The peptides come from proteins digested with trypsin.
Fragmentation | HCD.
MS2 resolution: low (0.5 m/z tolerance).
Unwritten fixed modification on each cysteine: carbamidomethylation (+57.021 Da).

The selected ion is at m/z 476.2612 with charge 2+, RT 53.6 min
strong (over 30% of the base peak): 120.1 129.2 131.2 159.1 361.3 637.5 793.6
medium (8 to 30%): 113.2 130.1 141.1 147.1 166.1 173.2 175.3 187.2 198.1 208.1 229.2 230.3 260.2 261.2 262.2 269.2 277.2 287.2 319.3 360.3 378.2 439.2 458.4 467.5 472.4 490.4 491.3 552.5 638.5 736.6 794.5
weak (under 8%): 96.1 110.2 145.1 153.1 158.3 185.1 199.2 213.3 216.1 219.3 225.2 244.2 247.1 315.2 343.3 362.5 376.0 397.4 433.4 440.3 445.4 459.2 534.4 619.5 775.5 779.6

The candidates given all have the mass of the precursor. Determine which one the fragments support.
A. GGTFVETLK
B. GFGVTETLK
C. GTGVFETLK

Result: C, GTGVFETLK.

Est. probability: 0.99
Interpreted peaks:
Imm-F 120.1
y_1-H2O 129.2
a_2 131.2
b_2-H2O 141.1
y_1 147.1
b_2 159.1
b_3-H2O 198.1
b_3 216.1
y_2 260.2
b_4 315.2
y_5++ 319.3
y_3-H2O 343.3
y_3 361.3
y_3 13C 362.5
y_7++ 397.4
precursor-H2O++ 467.5
y_4-H2O 472.4
y_4 490.4
y_5-H2O 619.5
y_5 637.5
y_5 13C 638.5
y_6 736.6
y_7-H2O 775.5
y_7 793.6
y_7 13C 794.5